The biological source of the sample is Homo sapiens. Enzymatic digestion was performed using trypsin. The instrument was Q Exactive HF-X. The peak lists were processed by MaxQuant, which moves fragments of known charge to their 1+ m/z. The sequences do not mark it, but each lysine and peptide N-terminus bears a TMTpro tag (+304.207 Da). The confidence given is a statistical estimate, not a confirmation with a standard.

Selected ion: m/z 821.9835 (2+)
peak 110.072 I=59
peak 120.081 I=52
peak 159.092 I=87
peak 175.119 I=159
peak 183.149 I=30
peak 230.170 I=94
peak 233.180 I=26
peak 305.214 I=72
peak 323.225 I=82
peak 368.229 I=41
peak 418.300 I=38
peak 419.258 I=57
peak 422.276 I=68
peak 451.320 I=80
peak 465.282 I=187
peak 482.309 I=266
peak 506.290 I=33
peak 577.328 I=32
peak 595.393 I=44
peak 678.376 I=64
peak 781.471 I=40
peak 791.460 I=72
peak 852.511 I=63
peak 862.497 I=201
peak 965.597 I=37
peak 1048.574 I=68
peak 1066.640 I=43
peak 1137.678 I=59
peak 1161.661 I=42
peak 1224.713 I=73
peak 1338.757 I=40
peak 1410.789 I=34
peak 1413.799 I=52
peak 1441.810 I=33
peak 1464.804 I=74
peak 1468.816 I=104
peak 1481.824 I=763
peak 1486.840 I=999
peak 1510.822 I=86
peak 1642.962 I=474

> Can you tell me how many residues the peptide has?
Its length is 12 residues.

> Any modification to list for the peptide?
None.

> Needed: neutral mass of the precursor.
The value is 1641.952 Da, the product of (m/z − 1.00728) and 2.

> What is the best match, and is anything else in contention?
1) NSATLAWLPPLR, almost certain

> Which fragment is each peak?
- 159.092: immonium W
- 175.119: y1
- 305.214: tag ion
- 368.229: y3-NH3
- 419.258: b1
- 465.282: y4-NH3
- 482.309: y4
- 506.290: b2
- 577.328: b3
- 595.393: y5
- 678.376: b4
- 781.471: y6
- 791.460: b5
- 852.511: y7
- 862.497: b6
- 965.597: y8
- 1048.574: b7
- 1066.640: y9
- 1137.678: y10
- 1161.661: b8
- 1224.713: y11
- 1642.962: prec

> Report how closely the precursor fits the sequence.
The theoretical m/z is 821.9836, which gives an error of -0.2 ppm.

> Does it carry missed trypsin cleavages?
Zero missed sites.

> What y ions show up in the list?
y1, y4, y5, y6, y7, y8, y9, y10 and y11.